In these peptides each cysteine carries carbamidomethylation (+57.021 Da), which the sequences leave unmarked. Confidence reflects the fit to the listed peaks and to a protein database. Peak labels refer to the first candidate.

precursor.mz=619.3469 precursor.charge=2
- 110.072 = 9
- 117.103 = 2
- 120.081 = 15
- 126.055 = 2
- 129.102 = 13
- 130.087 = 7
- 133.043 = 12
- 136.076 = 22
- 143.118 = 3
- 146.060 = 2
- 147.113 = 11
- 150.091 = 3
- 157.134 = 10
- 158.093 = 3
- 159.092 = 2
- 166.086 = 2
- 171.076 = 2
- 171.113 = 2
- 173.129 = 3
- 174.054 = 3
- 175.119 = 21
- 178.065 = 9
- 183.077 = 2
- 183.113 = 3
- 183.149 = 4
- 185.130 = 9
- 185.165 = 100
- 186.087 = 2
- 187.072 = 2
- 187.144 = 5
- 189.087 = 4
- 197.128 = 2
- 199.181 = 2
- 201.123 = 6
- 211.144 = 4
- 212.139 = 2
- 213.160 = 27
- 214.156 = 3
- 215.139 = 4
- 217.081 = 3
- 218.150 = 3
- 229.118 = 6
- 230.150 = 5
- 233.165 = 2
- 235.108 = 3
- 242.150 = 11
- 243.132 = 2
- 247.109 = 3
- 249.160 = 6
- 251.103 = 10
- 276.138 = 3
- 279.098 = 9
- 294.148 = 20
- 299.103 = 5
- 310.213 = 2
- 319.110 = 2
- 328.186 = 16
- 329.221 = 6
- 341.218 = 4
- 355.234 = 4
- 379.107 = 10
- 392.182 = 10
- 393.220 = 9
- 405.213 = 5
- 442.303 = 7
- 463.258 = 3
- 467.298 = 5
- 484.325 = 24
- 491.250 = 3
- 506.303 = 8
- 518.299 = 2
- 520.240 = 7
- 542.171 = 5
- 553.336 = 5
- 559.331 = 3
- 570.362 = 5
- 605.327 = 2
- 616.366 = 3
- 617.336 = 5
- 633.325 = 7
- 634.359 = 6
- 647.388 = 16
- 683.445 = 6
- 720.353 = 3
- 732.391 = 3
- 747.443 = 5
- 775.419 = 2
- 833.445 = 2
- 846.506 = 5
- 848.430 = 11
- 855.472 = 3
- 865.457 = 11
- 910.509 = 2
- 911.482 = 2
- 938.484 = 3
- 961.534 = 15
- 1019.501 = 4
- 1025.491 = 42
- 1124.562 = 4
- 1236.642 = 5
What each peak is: 147.113 = y1 | 294.148 = y2 | 393.220 = y3 | 506.303 = y4 | 634.359 = y5 | 747.443 = y6 | 910.509 = y7 | 213.160 = b2 | 328.186 = b3 | 491.250 = b4 | 732.391 = b6 | 129.102 = y1-H2O | 130.087 = y1-NH3 | 230.150 = y2-CH4SO | 276.138 = y2-H2O | 329.221 = y3-CH4SO | 442.303 = y4-CH4SO | 570.362 = y5-CH4SO | 617.336 = y5-NH3 | 683.445 = y6-CH4SO | 846.506 = y7-CH4SO | 961.534 = y8-CH4SO | 185.165 = a2 | 463.258 = a4 | 341.218 = int QLV | 355.234 = int IQL | 392.182 = int LDY | 405.213 = int YIQ | 518.299 = int YIQL | 520.240 = int DYIQ | 136.076 = imm Y
Possible peptides:
1) VLDYIQLVM(+15.99)K	high, 90%
2) VIDYIQLVM(+15.99)K	very low, 5%
The sequence fits with Ile and with Leu.
Modified residues: oxidation on M9 | Chemical formula: C57H96N12O16S | Precursor error: +0.4 ppm | Intensity explained: 47% | Bonds covered: 8 of 9 | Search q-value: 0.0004 | Observed mass: 1236.679 Da | Residues whose order the peaks leave open: V1-L2

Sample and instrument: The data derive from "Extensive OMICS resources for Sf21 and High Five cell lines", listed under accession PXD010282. Species listed for the study: Spodoptera frugiperda and Trichoplusia ni. Experimental condition: strain: Sf21; material: cells; extract: tryptic peptides, high pH reversed-phase prefractionated; method: MaxQuant Andromeda peak list, HCD FTMS. The protease used was trypsin. Fragments with a clear isotope pattern were recalculated as singly charged ions.